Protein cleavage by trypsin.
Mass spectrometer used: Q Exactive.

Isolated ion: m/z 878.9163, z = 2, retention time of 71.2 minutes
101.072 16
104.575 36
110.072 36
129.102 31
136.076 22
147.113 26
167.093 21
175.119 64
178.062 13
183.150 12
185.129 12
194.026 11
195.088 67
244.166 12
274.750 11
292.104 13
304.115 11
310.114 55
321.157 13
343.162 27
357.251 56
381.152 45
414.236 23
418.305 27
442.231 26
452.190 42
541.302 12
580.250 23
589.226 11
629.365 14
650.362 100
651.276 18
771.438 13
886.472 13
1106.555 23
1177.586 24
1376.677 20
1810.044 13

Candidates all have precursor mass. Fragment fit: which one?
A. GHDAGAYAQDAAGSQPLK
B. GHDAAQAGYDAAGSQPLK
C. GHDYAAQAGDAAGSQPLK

Option: B; peptide: GHDAAQAGYDAAGSQPLK. How many b and y ions match? 9 for A, 13 for B and 7 for C.

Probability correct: 99%
Fragment assignments:
mz,ion
195.09,b(2)
357.25,y(3)
310.11,b(3)
381.15,b(4)
452.19,b(5)
110.07,H immonium
129.10,y(1)-H2O
147.11,y(1)
1177.59,y(12)
580.25,b(6)
1106.56,y(11)
136.08,Y immonium
167.09,a(2)
1376.68,y(14)
101.07,Q immonium
629.37,y(6)
292.10,b(3)-H2O
771.44,y(8)
886.47,y(9)